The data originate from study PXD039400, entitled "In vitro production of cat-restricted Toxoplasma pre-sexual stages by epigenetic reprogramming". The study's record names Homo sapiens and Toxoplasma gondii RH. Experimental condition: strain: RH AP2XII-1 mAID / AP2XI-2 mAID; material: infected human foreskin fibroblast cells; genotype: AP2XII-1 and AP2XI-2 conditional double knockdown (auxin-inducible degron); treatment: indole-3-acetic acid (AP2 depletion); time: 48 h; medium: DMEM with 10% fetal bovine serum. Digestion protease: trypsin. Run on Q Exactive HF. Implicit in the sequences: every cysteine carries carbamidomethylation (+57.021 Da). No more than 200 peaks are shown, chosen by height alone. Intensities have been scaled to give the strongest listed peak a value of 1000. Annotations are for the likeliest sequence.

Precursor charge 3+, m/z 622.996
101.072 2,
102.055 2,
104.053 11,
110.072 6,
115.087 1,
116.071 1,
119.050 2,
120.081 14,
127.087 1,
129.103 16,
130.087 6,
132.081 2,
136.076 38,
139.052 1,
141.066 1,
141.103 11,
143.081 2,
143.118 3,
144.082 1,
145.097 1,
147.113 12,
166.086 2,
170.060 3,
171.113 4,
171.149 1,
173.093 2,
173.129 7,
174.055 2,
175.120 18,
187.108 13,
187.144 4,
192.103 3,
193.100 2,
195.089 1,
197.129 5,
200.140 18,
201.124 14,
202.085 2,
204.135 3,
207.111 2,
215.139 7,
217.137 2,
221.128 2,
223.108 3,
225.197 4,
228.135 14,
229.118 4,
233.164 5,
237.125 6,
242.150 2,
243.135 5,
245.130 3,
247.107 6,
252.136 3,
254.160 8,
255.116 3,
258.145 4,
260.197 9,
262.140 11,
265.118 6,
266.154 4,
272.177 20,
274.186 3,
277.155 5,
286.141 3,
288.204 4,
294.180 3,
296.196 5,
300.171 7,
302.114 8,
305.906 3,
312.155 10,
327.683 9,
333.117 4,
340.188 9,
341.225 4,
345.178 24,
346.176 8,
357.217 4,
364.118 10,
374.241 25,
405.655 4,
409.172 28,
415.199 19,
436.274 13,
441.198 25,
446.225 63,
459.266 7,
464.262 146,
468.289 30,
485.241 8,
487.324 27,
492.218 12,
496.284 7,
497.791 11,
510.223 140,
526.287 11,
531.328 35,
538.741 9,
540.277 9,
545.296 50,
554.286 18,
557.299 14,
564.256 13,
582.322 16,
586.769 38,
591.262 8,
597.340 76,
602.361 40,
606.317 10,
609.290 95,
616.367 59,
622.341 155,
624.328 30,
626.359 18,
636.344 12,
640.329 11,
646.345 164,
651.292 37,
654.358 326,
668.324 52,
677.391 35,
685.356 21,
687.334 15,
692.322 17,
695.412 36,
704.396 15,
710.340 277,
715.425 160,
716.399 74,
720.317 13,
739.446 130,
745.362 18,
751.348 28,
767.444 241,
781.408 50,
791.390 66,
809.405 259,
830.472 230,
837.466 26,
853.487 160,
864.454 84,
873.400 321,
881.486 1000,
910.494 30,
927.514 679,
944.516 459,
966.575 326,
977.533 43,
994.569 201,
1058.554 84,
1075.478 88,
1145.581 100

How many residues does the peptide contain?
The peptide has 16 residues.

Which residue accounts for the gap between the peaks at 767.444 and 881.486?
The spacing comes out at 114.042. That corresponds to asparagine (N), residue mass 114.043.

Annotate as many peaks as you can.
147.113 is y1 +K, 262.140 is y2 +D, 409.172 is y3 +M[+15.9949], 510.223 is y4 +T, 609.290 is y5 +V, 710.340 is y6 +T, 873.400 is y7 +Y, 254.160 is b2 +RP, 468.289 is b4 +TL, 597.340 is b5 +E, 654.358 is b6 +G, 327.683 is b6 2+, 767.444 is b7 +L, 881.486 is b8 +N, 994.569 is b9 +I, 497.791 is b9 2+, 129.103 is y1-H2O, 130.087 is y1-NH3, 345.178 is y3-CH4SO, 446.225 is y4-CH4SO, 492.218 is y4-H2O, 545.296 is y5-CH4SO, 646.345 is y6-CH4SO, 692.322 is y6-H2O, 809.405 is y7-CH4SO, 485.241 is y8-NH3 2+, 636.344 is b6-H2O, 864.454 is b8-NH3, 977.533 is b9-NH3, 626.359 is a6, 739.446 is a7, 853.487 is a8, 966.575 is a9, 143.118 is int GL-CO, 171.113 is int GL, 173.129 is int TV-CO, 187.144 is int TL-CO, 197.129 is int TL-H2O, 200.140 is int LN-CO, 201.124 is int TV, 215.139 is int TL, 228.135 is int LN, 237.125 is int YT-CO, 243.135 is int LE, 247.107 is int YT-H2O, 265.118 is int YT, 277.155 is int IY, 364.118 is int TM[+15.9949]D, 102.055 is imm. E, 104.053 is imm. M, 136.076 is imm. Y

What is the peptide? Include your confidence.
RPTLEGLNIYTVTM[+15.9949]DK (very strong)
Probably mixed in: VSMPDVELNLK, charge 2, m/z 622.83; its peaks: 187.108 is b2, 260.197 is y2, 374.241 is y3, 415.199 is b4, 487.324 is y4, 616.367 is y5, 927.514 is y8, 1058.554 is y9, 1145.581 is y10